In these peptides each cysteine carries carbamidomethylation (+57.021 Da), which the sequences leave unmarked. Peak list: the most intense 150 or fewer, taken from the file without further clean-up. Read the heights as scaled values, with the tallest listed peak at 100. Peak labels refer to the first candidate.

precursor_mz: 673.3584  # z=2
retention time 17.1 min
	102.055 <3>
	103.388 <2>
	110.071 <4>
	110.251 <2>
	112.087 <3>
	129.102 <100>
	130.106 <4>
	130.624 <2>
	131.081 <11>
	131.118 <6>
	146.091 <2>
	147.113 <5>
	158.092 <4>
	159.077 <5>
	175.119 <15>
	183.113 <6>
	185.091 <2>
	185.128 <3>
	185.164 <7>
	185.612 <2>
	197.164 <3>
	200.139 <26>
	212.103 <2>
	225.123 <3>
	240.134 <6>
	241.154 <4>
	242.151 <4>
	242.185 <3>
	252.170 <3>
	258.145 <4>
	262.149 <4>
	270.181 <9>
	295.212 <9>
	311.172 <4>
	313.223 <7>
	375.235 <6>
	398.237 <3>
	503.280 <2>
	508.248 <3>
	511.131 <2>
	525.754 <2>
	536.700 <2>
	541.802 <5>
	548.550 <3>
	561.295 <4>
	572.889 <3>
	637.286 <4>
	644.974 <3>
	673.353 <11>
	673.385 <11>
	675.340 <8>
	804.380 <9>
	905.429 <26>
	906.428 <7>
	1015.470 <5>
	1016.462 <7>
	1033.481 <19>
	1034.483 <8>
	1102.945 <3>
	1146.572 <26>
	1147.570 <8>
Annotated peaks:
* 1146.572 = y_10
* 905.429 = y_8
* 200.139 = b_2
* 1033.481 = y_9
* 175.119 = y_1
* 673.353 = precursor(2+)
* 804.380 = y_7
* 295.212 = b_3-H2O
* 675.340 = y_6
* 1147.570 = y_10 13C
* 1034.483 = y_9 13C
* 313.223 = b_3
* 1016.462 = y_9-NH3
* 906.428 = y_8 13C
* 183.113 = b_2-NH3
* 375.235 = y_3
* 1015.470 = y_9-H2O
* 561.295 = y_5
* 242.151 = internal-LQ
* 262.149 = y_2
* 158.092 = y_1-NH3
* 102.055 = imm E
* 112.087 = imm R-NH3
* 242.185 = internal-KL
* 508.248 = y_9-H2O(2+)
Likeliest peptide: AKLQTENGELSR - 99%
Modified residues: none; Calculated mass: 1344.6997 Da; Precursor mass error: +1.9 ppm; Backbone bonds with an ion: 9 of 11; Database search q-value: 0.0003; Measured neutral mass: 1344.702 Da

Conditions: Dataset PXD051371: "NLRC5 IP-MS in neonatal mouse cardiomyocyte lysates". In terms of species, the sample is from Mus musculus. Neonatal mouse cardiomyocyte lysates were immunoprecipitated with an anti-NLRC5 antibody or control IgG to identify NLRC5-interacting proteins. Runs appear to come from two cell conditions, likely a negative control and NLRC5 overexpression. Proteins were subjected to digestion with trypsin. Instrument used: Q Exactive HF. Fragmentation used: HCD.